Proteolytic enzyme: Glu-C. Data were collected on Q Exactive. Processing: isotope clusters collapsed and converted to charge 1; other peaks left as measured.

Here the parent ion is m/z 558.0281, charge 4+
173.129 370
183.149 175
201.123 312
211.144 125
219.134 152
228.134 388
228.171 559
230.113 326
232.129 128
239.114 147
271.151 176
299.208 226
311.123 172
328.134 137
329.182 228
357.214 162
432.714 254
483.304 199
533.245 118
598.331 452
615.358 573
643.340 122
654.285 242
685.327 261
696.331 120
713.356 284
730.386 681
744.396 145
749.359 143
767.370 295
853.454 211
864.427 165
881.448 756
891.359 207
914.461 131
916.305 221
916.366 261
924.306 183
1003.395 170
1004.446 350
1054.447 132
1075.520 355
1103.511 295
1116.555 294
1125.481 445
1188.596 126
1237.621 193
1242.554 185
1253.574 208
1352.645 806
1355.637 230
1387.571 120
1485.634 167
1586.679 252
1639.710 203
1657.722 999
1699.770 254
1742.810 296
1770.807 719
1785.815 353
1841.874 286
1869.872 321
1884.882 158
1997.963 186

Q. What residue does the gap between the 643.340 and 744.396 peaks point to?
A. The peaks are 101.056 apart, matching threonine (T) with residue mass 101.048.

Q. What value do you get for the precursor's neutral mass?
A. First m/z − 1.00728, then × 4: 2228.083 Da.

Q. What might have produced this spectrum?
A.
  VKATAGDTHLGGEDFDNRLVN (0.99)

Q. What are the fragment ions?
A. 211.144 -> b2-17, 228.134 -> int(LGG), 228.171 -> b2, 230.113 -> int(TAG), 232.129 -> y2, 299.208 -> b3, 432.714 -> b9-17^2, 483.304 -> y4-18, 533.245 -> int(FDNR), 598.331 -> y5-17, 615.358 -> y5, 643.340 -> b7, 713.356 -> y6-17, 730.386 -> y6, 744.396 -> b8, 853.454 -> a9, 864.427 -> b9-17, 881.448 -> b9, 1103.511 -> y9-18, 1237.621 -> b13, 1352.645 -> b14, 1884.882 -> b18, 1997.963 -> b19

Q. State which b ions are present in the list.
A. b2, b3, b7, b8, b9, b13, b14, b18 and b19.

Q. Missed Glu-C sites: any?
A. 1, C-terminal to E13.